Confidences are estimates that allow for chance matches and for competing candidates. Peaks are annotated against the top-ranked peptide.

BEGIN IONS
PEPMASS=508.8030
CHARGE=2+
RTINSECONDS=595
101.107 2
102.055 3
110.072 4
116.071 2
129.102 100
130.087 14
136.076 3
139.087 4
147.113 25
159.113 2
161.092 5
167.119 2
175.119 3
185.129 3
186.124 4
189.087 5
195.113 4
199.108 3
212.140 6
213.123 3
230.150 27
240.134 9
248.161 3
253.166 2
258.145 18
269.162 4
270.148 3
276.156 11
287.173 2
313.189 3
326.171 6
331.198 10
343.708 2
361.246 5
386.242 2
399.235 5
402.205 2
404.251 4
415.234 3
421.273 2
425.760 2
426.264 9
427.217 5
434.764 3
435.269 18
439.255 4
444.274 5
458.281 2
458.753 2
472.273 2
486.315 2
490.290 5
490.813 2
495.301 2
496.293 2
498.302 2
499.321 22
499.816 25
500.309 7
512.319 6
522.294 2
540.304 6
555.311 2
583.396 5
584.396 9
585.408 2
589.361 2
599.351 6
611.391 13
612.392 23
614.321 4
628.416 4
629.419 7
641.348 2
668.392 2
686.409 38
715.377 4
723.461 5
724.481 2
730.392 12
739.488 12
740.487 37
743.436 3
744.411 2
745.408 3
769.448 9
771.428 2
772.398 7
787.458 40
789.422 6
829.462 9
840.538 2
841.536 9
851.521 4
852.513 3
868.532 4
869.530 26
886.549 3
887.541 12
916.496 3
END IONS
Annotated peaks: 147.113 = y1, 248.161 = y2, 361.246 = y3, 490.290 = y4, 589.361 = y5, 686.409 = y6, 343.708 = y6++, 787.458 = y7, 458.281 = y8++, 230.150 = b2, 331.198 = b3, 769.448 = b7, 129.102 = y1-H2O, 130.087 = y1-NH3, 472.273 = y4-H2O, 212.140 = b2-H2O, 213.123 = b2-NH3, 313.189 = b3-H2O, 326.171 = internal PVE, 427.217 = internal TPVE, 439.255 = internal PVEI, 540.304 = internal PVEIT, 101.107 = immonium K, 102.055 = immonium E
Peptide matches: {"TKTPVEITK": 0.99}
Calculated mass: 1015.5914 Da
Precursor mass error: +0.1 ppm
Cleavages seen: 8 of 8
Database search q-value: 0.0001
Protein's organism: Methanococcus maripaludis
Neutral mass: 1015.591 Da
Likely also present: RLELVKEK/2 at m/z 507.82, with 276.156 = y2, 399.235 = b3, 404.251 = y3, 512.319 = b4, 611.391 = b5, 739.488 = b6, 868.532 = b7

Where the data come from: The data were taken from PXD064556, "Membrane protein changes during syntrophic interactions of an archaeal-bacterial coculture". Organisms in this study: Nitratidesulfovibrio vulgaris str. Hildenborough and Methanococcus maripaludis S2. The sample: treatment: monoculture; material: whole cells; medium: CCMA medium, anaerobic, 37 °C; time: stationary phase. The enzyme used for digestion was trypsin. Tandem mass spectra were obtained on Orbitrap Exploris 480 by means of HCD fragmentation.